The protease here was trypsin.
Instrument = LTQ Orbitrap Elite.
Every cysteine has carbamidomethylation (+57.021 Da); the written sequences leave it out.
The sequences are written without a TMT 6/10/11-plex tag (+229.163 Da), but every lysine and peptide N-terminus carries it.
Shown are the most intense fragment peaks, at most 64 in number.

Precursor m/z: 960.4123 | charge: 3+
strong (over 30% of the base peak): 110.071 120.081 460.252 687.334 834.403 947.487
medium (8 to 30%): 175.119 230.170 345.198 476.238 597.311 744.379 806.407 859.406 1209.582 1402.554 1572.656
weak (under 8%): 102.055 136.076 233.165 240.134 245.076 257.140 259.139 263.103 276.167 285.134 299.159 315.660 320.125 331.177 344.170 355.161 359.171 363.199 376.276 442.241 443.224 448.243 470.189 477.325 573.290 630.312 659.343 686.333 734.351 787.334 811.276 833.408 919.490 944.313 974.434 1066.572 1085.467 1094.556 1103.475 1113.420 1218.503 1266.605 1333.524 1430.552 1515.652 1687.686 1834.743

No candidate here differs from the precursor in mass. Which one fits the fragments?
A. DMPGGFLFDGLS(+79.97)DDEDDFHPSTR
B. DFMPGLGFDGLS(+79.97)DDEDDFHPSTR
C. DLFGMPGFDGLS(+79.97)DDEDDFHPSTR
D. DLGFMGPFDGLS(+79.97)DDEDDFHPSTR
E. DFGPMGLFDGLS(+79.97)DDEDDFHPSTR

The answer is A. Matching b and y ions: 22 for A, 17 for B, 17 for C, 17 for D and 18 for E.

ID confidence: high
Ion assignments:
102.055 → Imm-E
110.071 → Imm-H
120.081 → Imm-F
175.119 → y1
230.170 → whole tag
245.076 → internal-DE
257.140 → internal-FH-CO
259.139 → y2-NH3
263.103 → internal-FD
276.167 → y2
285.134 → internal-FH
299.159 → y5^2
320.125 → internal-FDG
345.198 → b1
359.171 → internal-PGGF
363.199 → y3
442.241 → y4-H2O
443.224 → y4-NH3
448.243 → a2
460.252 → y4
476.238 → b2
573.290 → b3
597.311 → y5
630.312 → b4
659.343 → a5
687.334 → b5
744.379 → y6
806.407 → a6
834.403 → b6
859.406 → y7
919.490 → a7
947.487 → b7
974.434 → y8
1085.467 → y9-H2O
1094.556 → b8
1103.475 → y9
1209.582 → b9
1218.503 → y10
1266.605 → b10
1333.524 → y11
1402.554 → y12-H3PO4
1572.656 → y14-H3PO4
1687.686 → y15-H3PO4
1834.743 → y16-H3PO4